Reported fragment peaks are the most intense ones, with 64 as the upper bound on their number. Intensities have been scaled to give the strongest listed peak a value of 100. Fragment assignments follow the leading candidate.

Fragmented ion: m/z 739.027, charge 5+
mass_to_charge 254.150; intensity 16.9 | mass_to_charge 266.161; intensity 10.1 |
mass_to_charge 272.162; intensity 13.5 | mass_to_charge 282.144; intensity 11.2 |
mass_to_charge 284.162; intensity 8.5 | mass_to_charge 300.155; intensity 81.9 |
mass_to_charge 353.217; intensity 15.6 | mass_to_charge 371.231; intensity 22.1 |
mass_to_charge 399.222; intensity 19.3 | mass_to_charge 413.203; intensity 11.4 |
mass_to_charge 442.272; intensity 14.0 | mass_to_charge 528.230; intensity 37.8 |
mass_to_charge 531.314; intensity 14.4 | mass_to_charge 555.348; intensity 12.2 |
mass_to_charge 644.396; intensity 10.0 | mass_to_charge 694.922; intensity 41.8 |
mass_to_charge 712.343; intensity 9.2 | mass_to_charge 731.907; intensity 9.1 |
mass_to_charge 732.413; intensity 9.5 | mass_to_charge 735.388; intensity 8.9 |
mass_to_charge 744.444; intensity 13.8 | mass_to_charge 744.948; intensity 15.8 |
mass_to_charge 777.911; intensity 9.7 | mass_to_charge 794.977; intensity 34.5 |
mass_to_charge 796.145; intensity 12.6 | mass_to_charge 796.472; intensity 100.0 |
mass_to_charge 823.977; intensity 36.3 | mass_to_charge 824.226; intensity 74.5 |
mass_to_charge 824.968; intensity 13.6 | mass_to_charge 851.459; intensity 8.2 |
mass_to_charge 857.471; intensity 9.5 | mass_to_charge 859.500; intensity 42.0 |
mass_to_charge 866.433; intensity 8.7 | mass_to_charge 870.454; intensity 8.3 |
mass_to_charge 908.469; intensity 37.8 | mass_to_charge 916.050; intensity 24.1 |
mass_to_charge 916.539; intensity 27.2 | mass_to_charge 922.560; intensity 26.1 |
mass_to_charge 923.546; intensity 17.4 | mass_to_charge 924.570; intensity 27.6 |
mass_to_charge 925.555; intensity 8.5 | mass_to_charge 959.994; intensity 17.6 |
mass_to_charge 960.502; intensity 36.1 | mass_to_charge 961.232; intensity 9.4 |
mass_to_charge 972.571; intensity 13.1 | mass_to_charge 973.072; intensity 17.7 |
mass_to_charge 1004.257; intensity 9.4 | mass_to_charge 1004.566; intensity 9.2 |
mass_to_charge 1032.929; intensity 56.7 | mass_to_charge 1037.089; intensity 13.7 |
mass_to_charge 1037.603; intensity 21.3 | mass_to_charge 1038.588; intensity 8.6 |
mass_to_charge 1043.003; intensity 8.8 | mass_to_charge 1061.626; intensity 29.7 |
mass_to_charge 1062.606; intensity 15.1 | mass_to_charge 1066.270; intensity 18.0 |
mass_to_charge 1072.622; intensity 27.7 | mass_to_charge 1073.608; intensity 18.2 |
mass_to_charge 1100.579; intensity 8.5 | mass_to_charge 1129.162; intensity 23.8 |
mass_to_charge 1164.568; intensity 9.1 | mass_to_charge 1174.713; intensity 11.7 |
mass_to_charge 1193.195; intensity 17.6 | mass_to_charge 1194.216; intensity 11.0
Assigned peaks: 796.472 (y7+), 924.570 (y8+ +K), 1061.626 (y9+ +H), 531.314 (y9++), 1174.713 (y10+ +I), 644.396 (y11++ +L), 694.922 (y12++ +T), 744.444 (y13++ +V), 794.977 (y14++ +T), 859.500 (y15++ +E), 916.050 (y16++ +L), 972.571 (y17++ +L), 1037.089 (y18++ +E), 1072.622 (y19++ +A), 1129.162 (y20++ +I), 1193.195 (y21++ +K), 922.560 (y25+++), 1032.929 (y28+++ +SED), 300.155 (b3+ +EGL), 399.222 (b4+ +V), 282.144 (b3-H2O+), 272.162 (a3+), 371.231 (a4+), 266.161 (int(HK)), 284.162 (int(PVS)), 413.203 (int(PVSE)), 528.230 (int(PVSED)), 744.948 (y13++ 13C), 973.072 (y17++ 13C)
ID: EGLVPVSEDPVAIKIAELLETVTLIHKPVSLQPR
Assignment confidence: 99%
Close rivals: none close
PTMs: none
Chemical formula: C168H284N42O50
Explained intensity: 58%
Cleavages seen: 19 of 33
Species: Mus musculus
Observed mass: 3690.099 Da

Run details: The sample derives from Mus musculus. Experimental condition: strain: NRAS-mutated mouse melanoma cells; material: cultured melanoma cells; medium: HAM F-12 with 10% fetal bovine serum; extract: anti-ARAF immunoprecipitation, on-bead tryptic digest. The protease here was trypsin. Measured on Q Exactive HF-X (HCD).